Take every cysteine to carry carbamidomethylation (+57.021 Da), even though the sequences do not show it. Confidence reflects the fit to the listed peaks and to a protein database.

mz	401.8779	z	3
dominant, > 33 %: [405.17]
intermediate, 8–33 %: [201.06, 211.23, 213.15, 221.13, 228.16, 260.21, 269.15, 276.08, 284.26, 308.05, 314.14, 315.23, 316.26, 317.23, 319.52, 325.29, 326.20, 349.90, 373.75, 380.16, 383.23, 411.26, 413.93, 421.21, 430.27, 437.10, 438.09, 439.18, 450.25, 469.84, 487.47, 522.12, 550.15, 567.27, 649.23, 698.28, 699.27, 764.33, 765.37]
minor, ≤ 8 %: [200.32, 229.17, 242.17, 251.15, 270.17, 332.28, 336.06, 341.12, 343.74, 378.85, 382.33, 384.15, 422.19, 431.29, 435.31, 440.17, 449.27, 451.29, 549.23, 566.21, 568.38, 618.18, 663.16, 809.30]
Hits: {"ETFQMHGILK": "99%"}
Calculated monoisotopic mass: 1202.6118 Da
Bonds covered: 6 of 9
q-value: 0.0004
Source protein: Sulfite reductase [NADPH] hemoprotein beta-component (cysI, O32213)
Species: Bacillus subtilis
Ion assignments: b2-H2O at 213.15 | y2-H2O at 242.17 | y2 at 260.21 | y5^2 at 284.26 | y6^2 at 349.90 | y7-NH3^2 or y7-H2O^2 at 405.17 | y7^2 at 413.93 | y4 at 430.27 | y4 iso1 at 431.29 | y8^2 at 487.47 | y5 at 567.27 | y5 iso1 at 568.38 | y6 at 698.28 | y6 iso1 at 699.27

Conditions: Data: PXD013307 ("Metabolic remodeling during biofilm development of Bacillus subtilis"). The sample was sourced from Bacillus subtilis subsp. subtilis NCIB 3610 = ATCC 6051 = DSM 10. Recorded for this sample: strain: NCIB 3610; material: pellicle biofilm cells; time: 28 h. The proteins were cleaved with trypsin. Fragmented using HCD. Fragment masses are of low resolution, good to about 0.5 m/z.